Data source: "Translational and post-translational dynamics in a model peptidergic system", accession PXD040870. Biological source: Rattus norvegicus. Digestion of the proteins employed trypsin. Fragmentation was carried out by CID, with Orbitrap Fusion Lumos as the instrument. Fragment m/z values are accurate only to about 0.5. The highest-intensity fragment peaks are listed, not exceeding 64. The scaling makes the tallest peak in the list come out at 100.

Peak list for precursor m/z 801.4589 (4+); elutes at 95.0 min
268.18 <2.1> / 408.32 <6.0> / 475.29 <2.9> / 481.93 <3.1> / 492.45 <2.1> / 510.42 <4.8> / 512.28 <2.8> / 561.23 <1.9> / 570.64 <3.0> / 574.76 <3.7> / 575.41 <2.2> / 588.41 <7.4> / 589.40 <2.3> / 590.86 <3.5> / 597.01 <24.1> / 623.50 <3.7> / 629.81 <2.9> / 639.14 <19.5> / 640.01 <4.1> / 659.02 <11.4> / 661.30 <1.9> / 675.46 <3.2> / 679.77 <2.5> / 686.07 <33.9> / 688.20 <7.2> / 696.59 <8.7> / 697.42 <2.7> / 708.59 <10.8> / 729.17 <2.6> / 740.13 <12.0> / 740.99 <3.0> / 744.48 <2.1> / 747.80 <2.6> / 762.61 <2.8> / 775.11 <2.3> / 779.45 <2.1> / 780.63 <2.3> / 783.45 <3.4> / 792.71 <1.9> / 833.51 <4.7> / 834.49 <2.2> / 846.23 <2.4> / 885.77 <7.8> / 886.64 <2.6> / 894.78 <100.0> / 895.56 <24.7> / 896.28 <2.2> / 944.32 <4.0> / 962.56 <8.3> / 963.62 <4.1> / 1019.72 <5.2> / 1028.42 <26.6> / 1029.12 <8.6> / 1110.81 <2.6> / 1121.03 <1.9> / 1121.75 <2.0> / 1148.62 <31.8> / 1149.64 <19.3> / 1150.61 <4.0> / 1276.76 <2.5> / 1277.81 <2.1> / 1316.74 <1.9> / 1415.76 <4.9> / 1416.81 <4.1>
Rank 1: [TMTpro]-GLLSSAEGEPAVPVLSN[Deamidated]HRPPQPLK[TMTpro]
Confidence: highly likely
Precursor mass error: +1.8 ppm | Explained intensity: 72% | Bond coverage: 14 of 24 | From protein: Carbonic anhydrase 1 (Ca1, B0BNN3) | Protein positions: 229-253 | Organism: Rattus norvegicus | Precursor neutral mass: 3201.806 Da | Residues whose order the peaks leave open: G1-L2, G8-E9, P10-A11, V14-L15, H18-R19, P20-K25
Annotated peaks:
b2	475.29
y6²⁺	492.45
b3	588.41
b3 13C	589.40
y13³⁺	597.01
y8²⁺	639.14
b11²⁺	659.02
b4	675.46
y16³⁺	686.07
y9²⁺	696.59
b12²⁺	708.59
y10²⁺	740.13
b5-H2O	744.48
b5	762.61
b6	833.51
b6 13C	834.49
y12²⁺	846.23
y13²⁺	894.78
b7	962.56
b7 13C	963.62
y16²⁺	1028.42
b19²⁺	1110.81
y7-H2O	1121.75
b9	1148.62
b9 13C	1149.64
y8	1276.76
y8 13C	1277.81
b11	1316.74
b12	1415.76
b12 13C	1416.81